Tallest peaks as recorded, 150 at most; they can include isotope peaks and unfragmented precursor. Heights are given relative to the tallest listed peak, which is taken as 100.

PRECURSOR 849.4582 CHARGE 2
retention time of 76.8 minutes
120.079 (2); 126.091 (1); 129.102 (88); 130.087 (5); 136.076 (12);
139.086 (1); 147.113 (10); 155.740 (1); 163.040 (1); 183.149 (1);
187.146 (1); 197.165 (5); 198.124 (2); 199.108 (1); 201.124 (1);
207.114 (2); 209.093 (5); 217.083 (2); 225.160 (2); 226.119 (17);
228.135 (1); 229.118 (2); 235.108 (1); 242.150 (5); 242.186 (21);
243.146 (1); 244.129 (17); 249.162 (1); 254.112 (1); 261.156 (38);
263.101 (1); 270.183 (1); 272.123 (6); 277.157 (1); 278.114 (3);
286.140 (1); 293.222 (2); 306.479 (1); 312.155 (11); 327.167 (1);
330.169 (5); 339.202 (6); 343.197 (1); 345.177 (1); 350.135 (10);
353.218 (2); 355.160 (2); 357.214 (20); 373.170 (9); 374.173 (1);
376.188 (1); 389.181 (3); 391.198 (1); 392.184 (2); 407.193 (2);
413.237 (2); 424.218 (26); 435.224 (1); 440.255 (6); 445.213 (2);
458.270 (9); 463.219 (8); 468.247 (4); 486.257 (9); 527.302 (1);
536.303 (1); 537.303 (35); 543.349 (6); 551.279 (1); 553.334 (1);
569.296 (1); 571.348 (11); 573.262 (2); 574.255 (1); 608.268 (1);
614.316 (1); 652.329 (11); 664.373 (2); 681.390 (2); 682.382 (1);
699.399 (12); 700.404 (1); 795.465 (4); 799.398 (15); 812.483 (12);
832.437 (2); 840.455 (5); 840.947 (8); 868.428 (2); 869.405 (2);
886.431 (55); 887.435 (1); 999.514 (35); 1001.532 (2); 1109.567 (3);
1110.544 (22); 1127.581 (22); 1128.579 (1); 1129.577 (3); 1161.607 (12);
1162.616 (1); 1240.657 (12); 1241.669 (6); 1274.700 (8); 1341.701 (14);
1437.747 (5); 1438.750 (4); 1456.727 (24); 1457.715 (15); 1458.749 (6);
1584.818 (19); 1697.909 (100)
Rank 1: LKDTLQLSFDLYNK
Probability correct: 99%
Modified residues: none
Matched intensity: 84%
Protein match: Merozoite surface protein 1 (MSP1, Q8I0U8)
Residues: 1047-1060
Measured neutral mass: 1696.902 Da
Stretches of unproven order: none
Labelled peaks: y1 (147.113), y2 (261.156), y3 (424.218), y4 (537.303), y5 (652.329), y6 (799.398), y7 (886.431), y8 (999.514), y9 (1127.581), y10 (1240.657), y11 (1341.701), y12 (1456.727), y13 (1584.818), b2 (242.186), b3 (357.214), b5 (571.348), b6 (699.399), b7 (812.483), b10 (1161.607), b11 (1274.700), b12 (1437.747), y1-H2O (129.102), y1-NH3 (130.087), y2-H2O (243.146), y2-NH3 (244.129), y3-NH3 (407.193), y7-H2O (868.428), y7-NH3 (869.405), y9-H2O (1109.567), y9-NH3 (1110.544), b2-NH3 (225.160), b3-H2O (339.202), b4-H2O (440.255), b5-H2O (553.334), b6-H2O (681.390), b6-NH3 (682.382), b7-NH3 (795.465), a5 (543.349), precursor-H2O^2 (840.455), precursor-NH3^2 (840.947), precursor (1697.909), internal LS (201.124), internal SF-CO (207.114), internal DT (217.083), internal DL (229.118), internal SF (235.108), internal LQ (242.150), internal LY-CO (249.162), internal FD (263.101), internal LY (277.157), internal YN (278.114), internal KDT-H2O (327.167), internal TLQ (343.197), internal KDT (345.177), internal SFD (350.135), internal FDL (376.188), internal LYN (391.198), internal DLY (392.184), internal LSFD (463.219), immonium F (120.079), immonium Y (136.076), b6+i (700.404), y7+i (887.435), y9+i (1128.579), b10+i (1162.616), y10+i (1241.669), b12+i (1438.750)

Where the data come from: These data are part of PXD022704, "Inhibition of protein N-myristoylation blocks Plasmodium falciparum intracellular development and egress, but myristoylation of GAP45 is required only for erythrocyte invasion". Source organism: Plasmodium falciparum 3D7. Conditions of this sample: strain: 3D7; material: schizont-stage parasites (saponin-lysed infected erythrocytes); treatment: vehicle (DMSO); time: 11 hours labelling, 34 to 45 hours post-invasion; medium: RPMI 1640 with Albumax II; extract: YnMyr-labelled proteins, neutravidin enriched. Digestion enzyme: trypsin. The experiment used Q Exactive as its mass spectrometer.